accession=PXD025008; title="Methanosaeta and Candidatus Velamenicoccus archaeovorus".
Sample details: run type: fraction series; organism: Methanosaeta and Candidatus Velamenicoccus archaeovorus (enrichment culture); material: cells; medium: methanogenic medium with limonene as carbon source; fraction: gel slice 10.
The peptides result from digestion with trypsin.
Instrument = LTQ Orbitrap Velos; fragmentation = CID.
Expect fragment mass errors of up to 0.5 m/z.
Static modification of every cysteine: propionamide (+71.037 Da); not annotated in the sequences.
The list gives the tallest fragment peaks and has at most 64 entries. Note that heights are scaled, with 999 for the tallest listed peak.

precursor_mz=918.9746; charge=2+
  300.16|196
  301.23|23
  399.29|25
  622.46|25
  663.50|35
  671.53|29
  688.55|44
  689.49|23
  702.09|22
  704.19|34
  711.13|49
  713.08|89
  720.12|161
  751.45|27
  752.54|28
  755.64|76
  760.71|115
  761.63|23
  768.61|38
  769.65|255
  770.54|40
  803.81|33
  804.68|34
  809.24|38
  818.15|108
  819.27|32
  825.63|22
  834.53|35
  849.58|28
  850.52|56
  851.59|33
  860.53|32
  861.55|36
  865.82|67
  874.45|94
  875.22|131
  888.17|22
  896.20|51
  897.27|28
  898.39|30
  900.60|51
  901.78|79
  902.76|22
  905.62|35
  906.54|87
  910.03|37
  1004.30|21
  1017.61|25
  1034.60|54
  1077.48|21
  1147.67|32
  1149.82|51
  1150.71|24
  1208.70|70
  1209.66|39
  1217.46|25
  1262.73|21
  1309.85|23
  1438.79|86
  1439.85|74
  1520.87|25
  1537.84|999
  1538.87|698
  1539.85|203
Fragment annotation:
- 300.16: y3
- 399.29: y4
- 849.58: y8
- 1149.82: y11
- 1262.73: y12
- 688.55: b6
- 860.53: b8
- 1208.70: b11
- 1309.85: b12
- 1438.79: b13
- 720.12: b13^2
- 1537.84: b14
- 769.65: b14^2
- 818.15: b15^2
- 874.45: b16^2
- 671.53: b6-NH3
- 1520.87: b14-NH3
- 760.71: b14-H2O^2
- 1017.61: a10
- 910.03: precursor-H2O^2
- 689.49: b6 iso1
- 1150.71: y11 iso1
- 1209.66: b11 iso1
- 1439.85: b13 iso1
- 1538.87: b14 iso1
Best match: ISLM(ox)NIGDKGYTEVPLA, firm
Modifications: oxidation on M4; Calculated monoisotopic mass: 1835.9339 Da; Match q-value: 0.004; Residues the ladder does not order: I1-N5, G7-D8, G10-Y11